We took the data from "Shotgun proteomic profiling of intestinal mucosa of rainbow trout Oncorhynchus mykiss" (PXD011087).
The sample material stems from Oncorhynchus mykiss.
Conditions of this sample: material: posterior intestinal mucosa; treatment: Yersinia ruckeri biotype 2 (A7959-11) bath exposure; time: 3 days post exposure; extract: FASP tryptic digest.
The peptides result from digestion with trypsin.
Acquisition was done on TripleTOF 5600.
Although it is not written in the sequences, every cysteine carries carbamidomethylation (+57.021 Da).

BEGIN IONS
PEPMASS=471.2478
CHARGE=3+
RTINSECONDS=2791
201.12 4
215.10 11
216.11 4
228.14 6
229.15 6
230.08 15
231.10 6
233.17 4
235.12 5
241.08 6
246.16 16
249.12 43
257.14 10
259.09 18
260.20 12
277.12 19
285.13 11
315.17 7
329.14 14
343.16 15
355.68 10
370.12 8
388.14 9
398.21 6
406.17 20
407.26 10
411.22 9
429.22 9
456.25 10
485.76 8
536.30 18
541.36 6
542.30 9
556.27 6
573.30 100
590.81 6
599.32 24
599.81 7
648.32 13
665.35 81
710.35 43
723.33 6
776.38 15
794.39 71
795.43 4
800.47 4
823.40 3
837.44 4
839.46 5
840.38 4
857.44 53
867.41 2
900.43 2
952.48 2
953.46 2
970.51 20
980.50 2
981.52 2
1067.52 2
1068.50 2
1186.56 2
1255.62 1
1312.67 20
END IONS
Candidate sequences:
1) VDNLIFHPTEAR (prob. 0.99)
PTMs: none; Monoisotopic mass: 1410.7256 Da; Precursor mass error: -2.8 ppm; Intensity explained: 50%; Bond coverage: 8 of 11; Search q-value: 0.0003; Order not fixed by the main ion series: P8-E10, A11-R12
Peak annotations: y5 at 573.30, y7 at 857.44, y6 at 710.35, y10(2+) at 599.32, y11 at 1312.67, y8 at 970.51, y2 at 246.16, internal DN at 230.08, internal DNL at 343.16, b3 at 329.14, y11-NH3(2+) at 648.32, internal FH at 285.13, b2 at 215.10, internal DNLI at 456.25, y6(2+) at 355.68, internal FH-CO at 257.14, b7-H2O(2+) at 411.22, y7(2+) at 429.22, y9(2+) at 542.30, y8(2+) at 485.76, internal TE at 231.10, y5-NH3 at 556.27, y10-NH3(2+) at 590.81, y8-H2O at 952.48